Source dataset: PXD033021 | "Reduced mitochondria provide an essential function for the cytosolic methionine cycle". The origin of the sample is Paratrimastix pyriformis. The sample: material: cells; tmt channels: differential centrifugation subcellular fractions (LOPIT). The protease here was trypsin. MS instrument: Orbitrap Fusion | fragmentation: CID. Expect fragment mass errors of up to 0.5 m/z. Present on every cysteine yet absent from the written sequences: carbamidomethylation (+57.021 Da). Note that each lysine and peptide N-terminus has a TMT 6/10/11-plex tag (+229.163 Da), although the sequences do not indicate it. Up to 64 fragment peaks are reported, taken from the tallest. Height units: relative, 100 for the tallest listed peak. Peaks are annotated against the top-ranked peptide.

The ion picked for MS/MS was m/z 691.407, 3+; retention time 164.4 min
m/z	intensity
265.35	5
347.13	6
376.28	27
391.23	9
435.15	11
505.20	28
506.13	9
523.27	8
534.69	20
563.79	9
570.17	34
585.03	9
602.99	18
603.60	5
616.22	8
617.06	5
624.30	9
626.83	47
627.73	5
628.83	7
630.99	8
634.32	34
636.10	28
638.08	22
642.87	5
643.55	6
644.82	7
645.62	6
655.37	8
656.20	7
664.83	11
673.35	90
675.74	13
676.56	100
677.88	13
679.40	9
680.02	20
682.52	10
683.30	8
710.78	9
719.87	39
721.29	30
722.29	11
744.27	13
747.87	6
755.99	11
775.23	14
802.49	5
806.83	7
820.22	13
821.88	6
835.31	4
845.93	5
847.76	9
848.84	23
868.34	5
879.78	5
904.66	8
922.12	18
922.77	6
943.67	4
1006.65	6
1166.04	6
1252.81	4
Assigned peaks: 376.28 = y1, 505.20 = y2, 634.32 = y3, 721.29 = y4, 602.99 = y9²⁺, 638.08 = y10²⁺, 868.34 = b7, 534.69 = b9²⁺, 570.17 = b10²⁺, 626.83 = b11²⁺, 676.56 = b12²⁺, 719.87 = b13²⁺, 848.84 = b15²⁺, 616.22 = y3-H2O, 710.78 = b13-H2O²⁺, 506.13 = y2 isotope, 722.29 = y4 isotope
Interpretation: LAAALQAAQ[+0.9840]ALVSEEK (confidence 60%); else LAAALQ[+0.9840]AAQALVSEEK (confidence 25%)
Localization is not certain.
Protein match: Eukaryotic translation initiation factor 3 subunit E (PAPYR_4895, A0ABQ8UM88); Location: 179-194; Organism: Paratrimastix pyriformis; Observed mass: 2071.199 Da